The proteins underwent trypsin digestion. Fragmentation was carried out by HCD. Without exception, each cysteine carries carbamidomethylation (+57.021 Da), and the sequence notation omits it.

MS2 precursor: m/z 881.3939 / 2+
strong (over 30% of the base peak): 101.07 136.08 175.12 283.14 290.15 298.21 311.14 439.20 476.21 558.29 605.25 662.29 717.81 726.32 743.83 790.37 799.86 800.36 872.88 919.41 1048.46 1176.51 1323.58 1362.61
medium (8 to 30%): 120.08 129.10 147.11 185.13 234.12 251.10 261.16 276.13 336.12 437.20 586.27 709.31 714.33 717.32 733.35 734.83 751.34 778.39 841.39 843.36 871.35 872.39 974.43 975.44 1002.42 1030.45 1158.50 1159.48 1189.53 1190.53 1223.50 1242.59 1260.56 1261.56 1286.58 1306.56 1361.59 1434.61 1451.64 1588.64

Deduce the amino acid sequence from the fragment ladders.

Precursor m/z 881.3939, charge 2+, neutral mass 1760.773 Da.

Beginning at water plus a proton (19.018), read the y ions from the C-terminus:
y1 175.12: +156.10 = R
y2 290.15: +115.03 = tentatively D
y(n) 476.21: +186.06 = a gap consistent with W, or A + D, or E + G
y(n) 605.25: +129.04 = E
y(n) 733.35: +128.10 = K
y(n) 790.37: +57.02 = G
y(n) 919.41: +129.04 = E
y(n) 1048.46: +129.05 = E
y(n) 1176.51: +128.05 = Q
y(n) 1323.58: +147.07 = F
y(n) 1451.64: +128.06 = Q
How far from the last y ion to MH+? 310.14 = a gap consistent with F + Y

b series, N-terminal residue first, counted from a proton (1.007):
b2 311.14: +310.13 = a gap consistent with F + Y
b3 439.20: +128.06 = Q
b4 586.27: +147.07 = F
b5 714.33: +128.06 = Q
b6 843.36: +129.03 = E

The steps fix {310.13}QFQEEGKE{186.06}{115.03}R, where a mass stands for residues that they leave open.

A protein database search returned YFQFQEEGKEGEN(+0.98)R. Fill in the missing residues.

310.13: YF, 310.132 by calculation
186.06: GE, 186.064 by calculation
115.03: N(+0.98), 115.027 by calculation
Peptide mass: 1760.764 Da (calculated).

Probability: 0.99
Fragment ions: 101.07 [imm Q], 120.08 [imm F], 136.08 [imm Y], 175.12 [y1], 276.13 [FQ internal], 283.14 [a2], 290.15 [y2], 311.14 [b2], 439.20 [b3], 476.21 [y4], 586.27 [b4], 605.25 [y5], 662.29 [y11(2+)], 714.33 [b5], 717.32 [y12-H2O(2+)], 717.81 [y12-NH3(2+)], 726.32 [y12(2+)], 733.35 [y6], 790.37 [y7], 799.86 [y13(2+)], 800.36 [y13(2+) iso1], 843.36 [b6], 872.39 [prec-H2O(2+)], 872.88 [prec-NH3(2+)], 919.41 [y8], 1030.45 [y9-H2O], 1048.46 [y9], 1158.50 [y10-H2O], 1159.48 [y10-NH3], 1176.51 [y10], 1306.56 [y11-NH3], 1323.58 [y11], 1434.61 [y12-NH3], 1451.64 [y12]